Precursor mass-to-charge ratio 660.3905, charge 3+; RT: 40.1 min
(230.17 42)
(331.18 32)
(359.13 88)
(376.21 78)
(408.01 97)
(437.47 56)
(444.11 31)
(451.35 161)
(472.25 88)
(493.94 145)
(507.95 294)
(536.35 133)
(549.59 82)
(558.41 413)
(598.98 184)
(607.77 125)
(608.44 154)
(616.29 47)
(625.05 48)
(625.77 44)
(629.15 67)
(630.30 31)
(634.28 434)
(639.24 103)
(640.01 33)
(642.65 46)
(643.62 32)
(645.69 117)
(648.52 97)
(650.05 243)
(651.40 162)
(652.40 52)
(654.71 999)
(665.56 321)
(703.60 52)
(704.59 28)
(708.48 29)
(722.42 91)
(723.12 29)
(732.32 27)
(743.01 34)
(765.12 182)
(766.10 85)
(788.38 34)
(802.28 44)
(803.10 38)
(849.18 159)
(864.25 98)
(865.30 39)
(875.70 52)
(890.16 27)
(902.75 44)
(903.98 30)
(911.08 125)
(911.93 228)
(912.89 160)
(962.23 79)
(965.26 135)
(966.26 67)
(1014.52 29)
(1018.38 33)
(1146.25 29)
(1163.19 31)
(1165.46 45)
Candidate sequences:
1) [TMT6plex]-K[TMT6plex]INSITVDNC[Carbamidomethyl]K[TMT6plex]: high
Precursor mass error: +0.3 ppm; Matched intensity: 41%; Bonds covered: 8 of 10; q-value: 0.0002; Protein match: Adenylyl cyclase-associated protein 1 (Cap1, P40124); Species: Mus musculus; Order not shown by the fragments: K1-N3
What each peak is: 359.13: y1-NH3, 376.21: y1, 408.01: b3^2, 451.35: b4^2, 507.95: b5^2, 536.35: y2, 558.41: b6^2, 598.98: b7-H2O^2, 607.77: b7^2, 650.05: y3, 665.56: b8^2, 722.42: b9^2, 765.12: y4, 766.10: y4+i, 802.28: b10^2, 864.25: y5, 865.30: y5+i, 965.26: y6, 966.26: y6+i, 1014.52: b5, 1165.46: y8

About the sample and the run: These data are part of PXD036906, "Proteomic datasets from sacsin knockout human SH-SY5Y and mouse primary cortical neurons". Source species: Mus musculus. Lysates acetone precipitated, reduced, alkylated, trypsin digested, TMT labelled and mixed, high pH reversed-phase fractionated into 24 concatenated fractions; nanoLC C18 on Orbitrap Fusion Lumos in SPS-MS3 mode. Protein cleavage by trypsin. Peptides were fragmented with CID. MS2 resolution: low (0.5 m/z tolerance).